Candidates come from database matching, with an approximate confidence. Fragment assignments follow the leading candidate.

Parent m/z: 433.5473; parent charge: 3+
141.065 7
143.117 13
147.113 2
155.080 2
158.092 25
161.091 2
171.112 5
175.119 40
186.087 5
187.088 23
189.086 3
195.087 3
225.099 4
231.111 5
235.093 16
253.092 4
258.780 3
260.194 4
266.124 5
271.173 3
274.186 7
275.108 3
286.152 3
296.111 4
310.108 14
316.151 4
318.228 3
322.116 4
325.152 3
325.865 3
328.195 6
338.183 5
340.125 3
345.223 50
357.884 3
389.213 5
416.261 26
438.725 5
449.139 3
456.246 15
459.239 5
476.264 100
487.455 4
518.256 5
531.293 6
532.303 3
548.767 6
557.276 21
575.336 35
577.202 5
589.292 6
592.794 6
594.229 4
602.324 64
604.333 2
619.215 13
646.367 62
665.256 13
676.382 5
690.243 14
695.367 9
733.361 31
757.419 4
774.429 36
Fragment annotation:
y1 +R	175.119
y3 +GL	345.223
y4 +M	476.264
y5 +V	575.336
y6 +A	646.367
y7 +Q	774.429
y8++ +H	456.246
y10++ +SD	557.276
y11++ +A	592.794
b2 +NA	186.087
y2-NH3	271.173
y3-NH3	328.195
y4-NH3	459.239
y10-NH3++	548.767
a2	158.092
int. AV-CO	143.117
int. AV	171.112
int. DH-CO	225.099
int. DH	253.092
int. HQ	266.124
int. SDH-H2O	322.116
int. SDH	340.125
Top hit: NASDHQAVMGLR (99%)
Chemical formula: C52H87N19O18S
Explained intensity: 57%
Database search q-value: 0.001

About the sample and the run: Sample source (organism): Arabidopsis thaliana. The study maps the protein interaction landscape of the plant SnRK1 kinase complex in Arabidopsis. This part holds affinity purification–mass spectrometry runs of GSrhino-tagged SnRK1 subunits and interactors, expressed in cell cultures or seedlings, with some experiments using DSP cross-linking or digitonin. Digestion: trypsin.